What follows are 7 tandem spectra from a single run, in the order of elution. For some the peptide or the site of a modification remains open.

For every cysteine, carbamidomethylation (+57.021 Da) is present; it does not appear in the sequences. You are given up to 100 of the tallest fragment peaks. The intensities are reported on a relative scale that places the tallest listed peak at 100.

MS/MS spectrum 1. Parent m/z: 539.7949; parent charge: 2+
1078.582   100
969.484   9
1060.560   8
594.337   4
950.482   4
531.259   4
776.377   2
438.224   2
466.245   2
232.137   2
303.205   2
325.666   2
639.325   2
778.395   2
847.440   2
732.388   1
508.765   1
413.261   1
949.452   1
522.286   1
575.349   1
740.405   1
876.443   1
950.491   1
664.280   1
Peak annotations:
y(3) +VGK	303.205
y(6) +PGH	594.337
b(6)	639.325
b(7) +H	776.377
b(8)^2+ +V	438.224
y(8)-18	847.440
parent	1078.582
Rank 1: VNRDPGHVGK
Conf.: fairly high
Formula: C45H75N17O14; Intensity explained: 72%; Bonds covered: 4 of 9

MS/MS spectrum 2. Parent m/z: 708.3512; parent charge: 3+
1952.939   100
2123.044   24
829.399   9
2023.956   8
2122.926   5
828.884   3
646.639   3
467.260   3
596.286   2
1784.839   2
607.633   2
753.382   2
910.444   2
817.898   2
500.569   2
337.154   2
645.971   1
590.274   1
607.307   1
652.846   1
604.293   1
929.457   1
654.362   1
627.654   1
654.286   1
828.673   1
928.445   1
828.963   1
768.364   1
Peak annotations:
y(16)^2+	828.884
y(17) +Q	1784.839
y(19) +AP	1952.939
b(5)	467.260
y(12)-17^2+	604.293
parent	2123.044
Rank 1: AVAPQDIGFGGAGSRSDPHQR
Conf.: low

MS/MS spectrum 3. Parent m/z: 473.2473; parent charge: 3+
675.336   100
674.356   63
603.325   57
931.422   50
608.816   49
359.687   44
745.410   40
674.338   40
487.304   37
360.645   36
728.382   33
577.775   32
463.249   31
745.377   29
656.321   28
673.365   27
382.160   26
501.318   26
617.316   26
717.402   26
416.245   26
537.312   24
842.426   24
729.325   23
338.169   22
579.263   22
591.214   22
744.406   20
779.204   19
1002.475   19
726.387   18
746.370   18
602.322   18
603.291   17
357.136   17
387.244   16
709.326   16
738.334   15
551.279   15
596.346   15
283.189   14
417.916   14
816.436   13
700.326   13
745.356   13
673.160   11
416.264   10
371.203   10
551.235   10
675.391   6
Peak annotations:
y(4)	416.264
y(5) +A	487.304
y(6) +D	602.322
y(7) +A	673.365
y(8) +A	744.406
b(6)	603.291
b(7) +A	674.338
b(8) +A	745.356
b(10) +AD	931.422
b(11) +A	1002.475
y(8)-18	726.387
y(10)-18^2+	463.249
b(7)-18	656.321
Rank 1: KGAMSQAAADAALGR
Conf.: fairly high
Formula: C57H100N20O20S; Intensity explained: 25%; Bonds covered: 6 of 14

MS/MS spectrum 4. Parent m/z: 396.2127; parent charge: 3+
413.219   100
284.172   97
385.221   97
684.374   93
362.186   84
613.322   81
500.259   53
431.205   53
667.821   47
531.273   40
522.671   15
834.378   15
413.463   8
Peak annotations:
y(2) +HK	284.172
y(3) +T	385.221
y(5) +LD	613.322
y(6) +A	684.374
Rank 1: AFAAAAALDTHK
Conf.: fairly high
Formula: C53H83N15O16; Intensity explained: 47%; Bonds covered: 4 of 11

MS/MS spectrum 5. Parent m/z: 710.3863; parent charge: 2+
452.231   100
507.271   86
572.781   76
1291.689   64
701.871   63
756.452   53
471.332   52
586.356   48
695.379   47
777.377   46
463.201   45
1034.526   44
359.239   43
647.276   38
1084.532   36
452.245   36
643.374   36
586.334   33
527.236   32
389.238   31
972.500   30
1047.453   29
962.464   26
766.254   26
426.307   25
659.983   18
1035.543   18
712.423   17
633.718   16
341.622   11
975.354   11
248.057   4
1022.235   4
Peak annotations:
y(4)	452.231
y(7) +LPD	777.377
y(10) +LSG	1034.526
y(13) +SGI	1291.689
b(6)	586.356
b(7) +G	643.374
b(8) +L	756.452
y(6)-17	647.276
parent-17^2+	701.871
Rank 1: KSGILSGLPDGYGR
Conf.: fairly high
Formula: C62H102N18O20; Intensity explained: 40%; Bonds covered: 6 of 13

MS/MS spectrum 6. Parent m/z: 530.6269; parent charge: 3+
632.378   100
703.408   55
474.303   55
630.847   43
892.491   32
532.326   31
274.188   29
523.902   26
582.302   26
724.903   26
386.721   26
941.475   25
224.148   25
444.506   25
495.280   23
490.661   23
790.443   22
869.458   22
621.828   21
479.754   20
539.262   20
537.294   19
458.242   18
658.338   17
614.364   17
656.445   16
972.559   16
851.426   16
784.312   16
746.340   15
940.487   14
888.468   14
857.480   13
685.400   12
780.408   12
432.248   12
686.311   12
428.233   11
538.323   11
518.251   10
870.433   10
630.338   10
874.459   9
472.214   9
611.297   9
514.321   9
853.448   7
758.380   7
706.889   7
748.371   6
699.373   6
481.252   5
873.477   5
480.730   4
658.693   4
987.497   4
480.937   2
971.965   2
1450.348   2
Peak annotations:
y(2) +VR	274.188
y(4) +TV	474.303
y(6) +TG	632.378
y(7) +A	703.408
y(8) +S	790.443
b(7)	699.373
y(6)-18	614.364
y(7)-18	685.400
y(8)-18^2+	386.721
y(9)-18	873.477
y(9)-17	874.459
y(10)-18	972.559
y(11)-18^2+	537.294
y(12)-18^2+	630.338
b(5)-18	481.252
b(6)-18	582.302
b(9)-18	869.458
b(10)-18	940.487
GLWT internal	458.242
Rank 1: AAGLWTVTSATGTVVR
Conf.: fairly high
Formula: C70H116N20O22; Intensity explained: 44%; Bonds covered: 6 of 15

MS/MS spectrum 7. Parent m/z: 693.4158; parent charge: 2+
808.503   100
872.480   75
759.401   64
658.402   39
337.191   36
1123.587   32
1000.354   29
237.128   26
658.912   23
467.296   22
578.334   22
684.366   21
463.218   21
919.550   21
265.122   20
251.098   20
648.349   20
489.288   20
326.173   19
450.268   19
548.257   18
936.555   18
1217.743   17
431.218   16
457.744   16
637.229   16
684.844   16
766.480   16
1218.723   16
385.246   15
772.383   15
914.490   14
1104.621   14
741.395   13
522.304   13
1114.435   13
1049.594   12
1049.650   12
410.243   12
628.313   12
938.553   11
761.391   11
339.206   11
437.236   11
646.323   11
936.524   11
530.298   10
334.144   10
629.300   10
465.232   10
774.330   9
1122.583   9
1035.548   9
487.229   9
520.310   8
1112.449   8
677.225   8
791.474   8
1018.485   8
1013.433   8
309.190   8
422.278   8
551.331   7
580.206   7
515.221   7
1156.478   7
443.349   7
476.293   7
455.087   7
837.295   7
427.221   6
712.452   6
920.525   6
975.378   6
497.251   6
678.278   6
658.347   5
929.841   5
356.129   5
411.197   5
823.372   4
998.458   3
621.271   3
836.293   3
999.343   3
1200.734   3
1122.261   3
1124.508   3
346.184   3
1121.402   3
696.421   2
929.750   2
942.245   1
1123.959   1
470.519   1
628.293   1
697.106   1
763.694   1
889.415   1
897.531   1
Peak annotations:
y(8)	808.503
y(9) +Q	936.555
y(10) +L	1049.650
y(12) +PA	1217.743
b(4)	337.191
b(5) +L	450.268
b(6) +Q	578.334
y(8)-17	791.474
y(9)-17	919.550
b(7)-17	658.347
b(10)-18	938.553
a(5)	422.278
LQP internal	339.206
PALQ internal	410.243
Rank 1: APPALQPPLAALAR
Conf.: fairly high
Formula: C64H108N18O16; Intensity explained: 23%; Bonds covered: 4 of 13

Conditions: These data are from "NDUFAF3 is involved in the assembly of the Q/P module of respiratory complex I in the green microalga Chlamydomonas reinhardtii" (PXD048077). Source species: Chlamydomonas reinhardtii. Sample conditions: material: purified mitochondria; extract: immunoprecipitation eluate. Proteolytic enzyme: trypsin. The experiment used Q Exactive as its mass spectrometer.